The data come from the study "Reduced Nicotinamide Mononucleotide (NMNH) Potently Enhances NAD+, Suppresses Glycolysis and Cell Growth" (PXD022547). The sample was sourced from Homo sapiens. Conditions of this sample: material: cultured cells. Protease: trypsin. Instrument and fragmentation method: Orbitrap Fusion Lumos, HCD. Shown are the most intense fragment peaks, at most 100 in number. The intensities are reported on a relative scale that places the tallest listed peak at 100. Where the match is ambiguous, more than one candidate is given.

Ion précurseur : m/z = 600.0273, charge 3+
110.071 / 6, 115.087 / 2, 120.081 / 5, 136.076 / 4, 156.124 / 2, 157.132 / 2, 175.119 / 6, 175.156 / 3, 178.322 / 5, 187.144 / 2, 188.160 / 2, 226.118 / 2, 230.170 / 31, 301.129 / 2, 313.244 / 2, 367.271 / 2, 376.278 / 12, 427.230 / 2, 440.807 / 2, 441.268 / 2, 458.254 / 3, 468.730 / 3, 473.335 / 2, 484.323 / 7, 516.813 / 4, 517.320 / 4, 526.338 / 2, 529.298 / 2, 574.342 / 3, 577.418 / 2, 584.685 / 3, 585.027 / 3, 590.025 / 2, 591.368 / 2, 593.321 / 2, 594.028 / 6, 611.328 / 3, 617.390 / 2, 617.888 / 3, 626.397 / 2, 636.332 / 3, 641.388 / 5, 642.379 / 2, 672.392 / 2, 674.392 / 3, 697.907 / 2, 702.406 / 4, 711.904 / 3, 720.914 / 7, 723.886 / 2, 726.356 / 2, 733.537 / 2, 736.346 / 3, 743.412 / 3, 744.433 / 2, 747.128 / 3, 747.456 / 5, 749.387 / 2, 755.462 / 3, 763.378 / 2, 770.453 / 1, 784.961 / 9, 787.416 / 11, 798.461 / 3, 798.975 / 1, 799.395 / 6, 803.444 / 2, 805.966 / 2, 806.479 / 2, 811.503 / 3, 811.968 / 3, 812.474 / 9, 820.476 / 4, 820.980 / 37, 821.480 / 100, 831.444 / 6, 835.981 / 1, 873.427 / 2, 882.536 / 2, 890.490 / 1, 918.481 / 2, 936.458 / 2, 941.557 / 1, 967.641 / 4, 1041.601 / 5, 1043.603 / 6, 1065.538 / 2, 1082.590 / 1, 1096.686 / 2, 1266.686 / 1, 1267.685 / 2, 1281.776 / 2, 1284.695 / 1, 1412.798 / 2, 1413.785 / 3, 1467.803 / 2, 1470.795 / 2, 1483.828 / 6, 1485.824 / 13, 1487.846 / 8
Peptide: [+229.1629]-SK[+72.0211]GQESFK[+229.1629]K[+229.1629] - possible
Precursor neutral mass: 1797.060 Da
Marked peaks: tag ion = 230.170; y(1) = 376.278; y(4)²⁺ = 484.323; precursor-H2O³⁺ = 594.028; b(5) = 831.444; y(7)²⁺ = 641.388; imm(F) = 120.081; b(2) = 517.320; b(4) = 702.406; y(4) = 967.641; b(3) = 574.342; b(8)²⁺ = 711.904; y(2) = 733.537; b(6) = 918.481; y(2)²⁺ = 367.271; y(3)²⁺ = 440.807; b(7) = 1065.538; y(7) = 1281.776; y(5) = 1096.686